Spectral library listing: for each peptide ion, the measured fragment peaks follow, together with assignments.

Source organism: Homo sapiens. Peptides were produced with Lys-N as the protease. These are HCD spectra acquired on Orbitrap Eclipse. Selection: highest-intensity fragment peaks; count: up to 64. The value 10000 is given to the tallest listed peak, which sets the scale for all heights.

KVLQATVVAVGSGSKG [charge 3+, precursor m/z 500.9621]
[
129.102; 6616
133.550; 273
143.118; 2030 <int VA-CO>
145.061; 293 <int GS>
171.113; 1400 <int VA>
171.150; 287
173.128; 334
187.108; 320 <y2-NH3>
197.166; 271
198.123; 307 <int SK-H2O>
204.134; 1216 <y2>
216.134; 1304 <int SK>
229.033; 932
235.162; 272 <b4 2+>
242.150; 455 <int LQ>
254.151; 325
255.146; 541
273.155; 649 <y3-H2O>
287.155; 512 <y7-H2O 2+>
291.166; 665 <y3>
296.157; 302 <y7 2+>
296.441; 295
298.199; 354
312.196; 1680 <b6-H2O 2+>
321.202; 574 <b6 2+>
347.733; 340
348.188; 1031 <y4>
361.728; 1295 <b7-H2O 2+>
370.736; 410 <b7 2+>
399.198; 428
417.209; 694 <y5-H2O>
420.270; 503 <b8 2+>
435.217; 2023 <y5>
469.314; 502 <b4>
474.231; 1143 <y6-H2O>
492.240; 10000 <y6>
495.293; 751
513.301; 475
540.351; 861 <b5>
541.364; 417
573.300; 372 <y7-H2O>
591.308; 4263 <y7>
593.309; 299
597.377; 282
598.354; 366
612.380; 330
623.386; 2825 <b6-H2O>
630.344; 626
641.395; 2542 <b6>
644.334; 582 <y8-H2O>
662.345; 5396 <y8>
662.478; 475
695.441; 327
712.470; 883 <a7>
722.460; 1294 <b7-H2O>
723.453; 823
740.466; 7935 <b7>
761.413; 1893 <y9>
811.512; 519
821.509; 319
839.533; 2751 <b8>
882.566; 277
910.568; 3347 <b9>
1366.841; 271
]
Reliability: 99%

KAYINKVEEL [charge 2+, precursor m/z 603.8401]
[
129.102; 10000
132.102; 1793 <y1>
133.062; 790
136.076; 1541 <Y immonium>
183.149; 850
200.140; 924 <b2>
209.422; 664
223.291; 649
226.119; 933
229.014; 1293
229.044; 1368
243.138; 1923 <y2-H2O>
272.475; 670
277.158; 757
329.065; 742
368.398; 702
386.737; 920
392.716; 842
397.534; 627
416.213; 772
476.283; 648 <b4>
618.352; 869
689.387; 1210
718.424; 1366 <b6>
724.875; 1069
731.395; 1038 <y6>
800.452; 686 <b7-NH3>
844.464; 880 <y7>
1007.535; 1156 <y8>
1060.543; 757
1078.578; 773 <y9>
1128.139; 771
]
Reliability: 99%

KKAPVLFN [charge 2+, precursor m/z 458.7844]
[
120.081; 10000 <F immonium>
127.086; 748
129.102; 6162
133.061; 9302 <y1>
136.075; 1667
141.102; 765
169.134; 1030 <int PV-CO>
185.092; 798
197.128; 1010 <int PV>
229.033; 2302
233.165; 1223 <int LF-CO>
248.685; 1047
257.197; 883 <b2>
261.159; 846 <int LF>
263.103; 2214 <y2-NH3>
268.166; 747 <int APV>
280.129; 3359 <y2>
305.226; 2061
310.212; 1116 <int PVL>
322.217; 784
328.232; 1033 <b3>
356.247; 761
370.247; 778
378.758; 1691
381.249; 1246 <int APVL>
471.287; 1231
524.354; 1664 <b5>
588.655; 671
589.332; 936 <y5>
592.401; 773
637.437; 5435 <b6>
661.372; 804
671.428; 2544
700.407; 1033
764.978; 751
784.510; 2175 <b7>
]
Reliability: 99%

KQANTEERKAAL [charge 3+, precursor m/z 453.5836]
[
129.102; 10000
132.102; 4131 <y1>
155.082; 786
186.088; 850 <int AN>
203.140; 1902 <y2>
205.096; 906
229.018; 1639
239.151; 761 <b2-H2O>
240.133; 2006 <b2-NH3>
344.211; 1752 <y6 2+>
369.195; 738
395.212; 1224
400.554; 1010
404.211; 1234
410.214; 1066
425.220; 1086 <b4-NH3>
427.225; 735
432.575; 1097
442.235; 1523 <b4>
447.909; 6143 <prec-NH3 3+>
450.739; 880 <y8-NH3 2+>
459.255; 1213 <y8 2+>
479.239; 920 <b8 2+>
495.255; 710
497.239; 1309
505.751; 951
506.250; 1771
514.760; 995
516.278; 1981 <y9 2+>
527.765; 1138
534.776; 740 <b9-NH3 2+>
543.288; 2239 <b5>
543.782; 987
550.280; 1165
550.773; 1065
551.796; 6528 <y10 2+>
556.309; 1353
558.373; 794 <y5>
559.285; 789
569.804; 848 <b10-H2O 2+>
570.301; 1216 <b10-NH3 2+>
570.791; 721
578.807; 1571 <b10 2+>
597.300; 836
598.802; 904
600.326; 1375
605.812; 931 <b11-NH3 2+>
606.307; 740
606.820; 4446 <y11-H2O 2+>
607.314; 7310 <y11-NH3 2+>
614.324; 2189 <b11 2+>
614.826; 2632 <b11 2+ isotope>
615.823; 3931 <y11 2+>
623.331; 1869
646.336; 768
672.336; 716 <b6>
687.418; 1638 <y6>
816.451; 1620 <y7>
829.408; 1014
900.450; 950
917.504; 2288 <y8>
957.495; 710
1031.540; 2605 <y9>
1102.585; 781 <y10>
]
Reliability: 99%